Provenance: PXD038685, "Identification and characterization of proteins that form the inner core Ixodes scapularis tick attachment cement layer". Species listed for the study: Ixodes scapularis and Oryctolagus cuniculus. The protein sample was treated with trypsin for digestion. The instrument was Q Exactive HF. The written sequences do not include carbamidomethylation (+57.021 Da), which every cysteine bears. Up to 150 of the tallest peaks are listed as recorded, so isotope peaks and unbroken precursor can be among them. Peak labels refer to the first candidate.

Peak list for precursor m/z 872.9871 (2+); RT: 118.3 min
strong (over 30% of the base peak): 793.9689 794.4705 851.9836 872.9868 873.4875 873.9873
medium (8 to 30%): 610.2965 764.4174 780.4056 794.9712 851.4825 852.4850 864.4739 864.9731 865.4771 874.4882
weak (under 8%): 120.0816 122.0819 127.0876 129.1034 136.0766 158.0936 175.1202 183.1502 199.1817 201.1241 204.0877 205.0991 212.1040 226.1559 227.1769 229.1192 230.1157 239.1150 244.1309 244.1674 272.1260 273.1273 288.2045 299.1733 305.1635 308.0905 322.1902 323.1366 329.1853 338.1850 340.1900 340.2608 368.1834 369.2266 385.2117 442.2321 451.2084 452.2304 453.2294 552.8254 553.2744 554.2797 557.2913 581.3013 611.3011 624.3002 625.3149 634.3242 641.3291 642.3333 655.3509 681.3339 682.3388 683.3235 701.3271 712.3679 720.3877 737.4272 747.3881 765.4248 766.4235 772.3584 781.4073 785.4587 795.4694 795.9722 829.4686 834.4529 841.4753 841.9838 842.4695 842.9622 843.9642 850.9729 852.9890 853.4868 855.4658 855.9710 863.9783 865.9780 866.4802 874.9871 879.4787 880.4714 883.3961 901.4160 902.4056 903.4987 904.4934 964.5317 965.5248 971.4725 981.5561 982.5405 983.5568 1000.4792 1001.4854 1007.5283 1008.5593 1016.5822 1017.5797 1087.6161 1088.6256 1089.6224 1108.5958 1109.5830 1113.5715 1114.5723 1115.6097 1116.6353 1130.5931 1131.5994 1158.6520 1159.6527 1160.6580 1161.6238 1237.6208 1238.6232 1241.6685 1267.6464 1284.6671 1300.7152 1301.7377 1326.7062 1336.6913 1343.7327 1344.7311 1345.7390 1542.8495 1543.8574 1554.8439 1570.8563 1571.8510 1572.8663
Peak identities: y1+ = 175.1202, y2+ = 322.1902, y6+ = 764.4174, y9++ = 552.8254, y13++ = 737.4272, y14++ = 793.9689, b2+ = 272.1260, b3+ = 385.2117, b4+ = 442.2321, b6+ = 641.3291, b7+ = 712.3679, b9+ = 981.5561, b14+ = 1570.8563, y1-NH3+ = 158.0936, y2-NH3+ = 305.1635, y6-NH3+ = 747.3881, y7-NH3+ = 903.4987, y8-NH3+ = 1016.5822, y9-NH3+ = 1087.6161, y10-NH3+ = 1158.6520, y12-NH3+ = 1343.7327, y14-NH3++ = 785.4587, b6-NH3+ = 624.3002, b9-NH3+ = 964.5317, a2+ = 244.1309, a14+ = 1542.8495, parent-H2O++ = 863.9783, parent-NH3++ = 864.4739, parent++ = 872.9868, int(LL-CO) = 199.1817, int(LL) = 227.1769, int(LGQ) = 299.1733, Imm-F = 120.0816, b2+ M+1 = 273.1273, b6+ M+1 = 642.3333, y6+ M+1 = 765.4248, y6+ M+2 = 766.4235, y14++ M+1 = 794.4705, y14++ M+2 = 794.9712, y14++ M+3 = 795.4694, parent-NH3++ M+1 = 864.9731, parent-NH3++ M+2 = 865.4771, parent-NH3++ M+3 = 865.9780, parent++ M+1 = 873.4875, parent++ M+2 = 873.9873, parent++ M+3 = 874.4882, y8-NH3+ M+1 = 1017.5797, y9-NH3+ M+1 = 1088.6256, y9-NH3+ M+2 = 1089.6224, y10-NH3+ M+1 = 1159.6527, y10-NH3+ M+2 = 1160.6580, y12-NH3+ M+1 = 1344.7311, y12-NH3+ M+2 = 1345.7390, a14+ M+1 = 1543.8574, b14+ M+1 = 1571.8510, b14+ M+2 = 1572.8663
Likeliest peptide: [Carbamyl]-DLLGQAAIRPLTMFR
Confidence in the match: leaning, 75%